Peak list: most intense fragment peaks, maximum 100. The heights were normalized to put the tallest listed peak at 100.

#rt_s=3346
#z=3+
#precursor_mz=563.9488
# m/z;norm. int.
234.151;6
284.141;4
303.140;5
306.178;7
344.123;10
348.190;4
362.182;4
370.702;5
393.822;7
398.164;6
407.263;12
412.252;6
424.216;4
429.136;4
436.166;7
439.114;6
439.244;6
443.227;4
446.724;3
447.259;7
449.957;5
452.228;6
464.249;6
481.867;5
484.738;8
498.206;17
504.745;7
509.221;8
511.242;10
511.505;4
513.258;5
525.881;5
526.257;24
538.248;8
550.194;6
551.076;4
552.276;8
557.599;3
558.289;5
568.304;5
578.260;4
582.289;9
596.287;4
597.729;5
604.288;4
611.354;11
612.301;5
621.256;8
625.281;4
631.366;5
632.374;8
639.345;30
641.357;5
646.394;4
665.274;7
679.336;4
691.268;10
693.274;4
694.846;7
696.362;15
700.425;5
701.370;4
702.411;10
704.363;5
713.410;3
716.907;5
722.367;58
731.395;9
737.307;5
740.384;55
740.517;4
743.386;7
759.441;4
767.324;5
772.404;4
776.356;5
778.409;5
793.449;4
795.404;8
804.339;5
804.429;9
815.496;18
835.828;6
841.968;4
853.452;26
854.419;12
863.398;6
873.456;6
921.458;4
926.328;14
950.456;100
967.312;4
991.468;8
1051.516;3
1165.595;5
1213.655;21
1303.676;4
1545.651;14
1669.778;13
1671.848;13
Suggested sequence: KPGQDLTPMDAEFLK 0.90
Formula: C75H120N18O24S
Precursor mass error: -11.7 ppm
Backbone bonds with an ion: 5 of 14
Residues the ladder does not order: K1-D5, P8-M9, D10-E12, F13-K15
Explained peaks:
y3: 407.26
y6: 722.37
y8: 950.46
y9: 1051.52
b5: 526.26
b6: 639.35
b7: 740.38
b7^2: 370.70
b9^2: 484.74
y6-H2O: 704.36
b7-NH3^2: 362.18
p-NH3^3: 558.29
PMD internal: 344.12
PGQD internal: 398.16
LTPM internal: 443.23
PMDAEF internal: 691.27

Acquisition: The digest was prepared with trypsin. These spectra were measured on timsTOF Pro.